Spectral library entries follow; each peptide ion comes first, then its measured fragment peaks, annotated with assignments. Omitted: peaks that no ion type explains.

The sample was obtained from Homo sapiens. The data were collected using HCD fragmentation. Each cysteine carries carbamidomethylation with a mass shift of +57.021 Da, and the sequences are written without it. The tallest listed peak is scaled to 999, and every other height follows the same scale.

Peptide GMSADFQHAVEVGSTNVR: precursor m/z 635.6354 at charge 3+
104.053	167	imm M
110.072	190	imm H
120.081	213	imm F
131.081	125	internal-SA-CO
159.076	122	internal-SA
161.074	854	a_2
175.119	234	y_1
189.069	479	b_2
209.104	93	internal-HA
216.098	156	internal-TN
258.090	164	b_3-H2O
274.103	150	internal-SAD
276.101	134	b_3
334.139	72	internal-ADF
489.277	130	y_4
576.310	254	y_5
584.806	242	y_11++
633.331	999	y_6
639.832	74	y_12-H2O++
640.332	78	y_12-H2O++ isotope
722.375	106	y_13++
732.399	398	y_7
779.882	194	y_14++
815.400	162	y_15++
858.918	539	y_16++
861.441	593	y_8
960.511	318	y_9
1031.547	320	y_10
1168.610	172	y_11
1173.495	75	b_11
Conf.: 0.99